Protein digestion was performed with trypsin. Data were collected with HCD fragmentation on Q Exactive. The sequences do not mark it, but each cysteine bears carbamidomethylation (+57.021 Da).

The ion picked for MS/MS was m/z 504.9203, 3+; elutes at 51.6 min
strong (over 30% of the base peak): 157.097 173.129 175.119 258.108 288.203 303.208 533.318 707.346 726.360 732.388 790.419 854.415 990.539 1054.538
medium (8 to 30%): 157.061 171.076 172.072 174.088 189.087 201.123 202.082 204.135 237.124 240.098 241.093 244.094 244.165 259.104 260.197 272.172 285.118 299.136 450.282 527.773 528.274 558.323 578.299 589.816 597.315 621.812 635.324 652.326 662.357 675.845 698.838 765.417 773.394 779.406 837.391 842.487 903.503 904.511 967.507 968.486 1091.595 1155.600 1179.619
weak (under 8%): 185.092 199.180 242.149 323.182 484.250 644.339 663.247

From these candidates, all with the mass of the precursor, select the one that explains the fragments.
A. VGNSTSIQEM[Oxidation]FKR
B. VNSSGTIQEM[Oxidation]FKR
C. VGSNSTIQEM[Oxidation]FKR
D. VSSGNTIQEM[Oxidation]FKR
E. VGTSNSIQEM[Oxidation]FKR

Chosen: A (VGNSTSIQEM[Oxidation]FKR).

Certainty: very strong, 99%
Peaks accounted for:
ion	m/z
y1	175.12
y6-64	790.42
y6	854.42
b2	157.10
y8	1054.54
y5	726.36
y12^2+	707.35
y2	303.21
y8-64	990.54
y4-64	533.32
internal GNS	259.10
y4	597.32
y3	450.28
y8^2+ iso1	528.27
y7	967.51
y8^2+	527.77
y10^2+	621.81
y6-17	837.39
y7-64 iso1	904.51
y10-64^2+	589.82
y9	1155.60
y7-64	903.50
y9^2+	578.30
y12-17^2+	698.84
internal GNS-18	241.09
y7^2+	484.25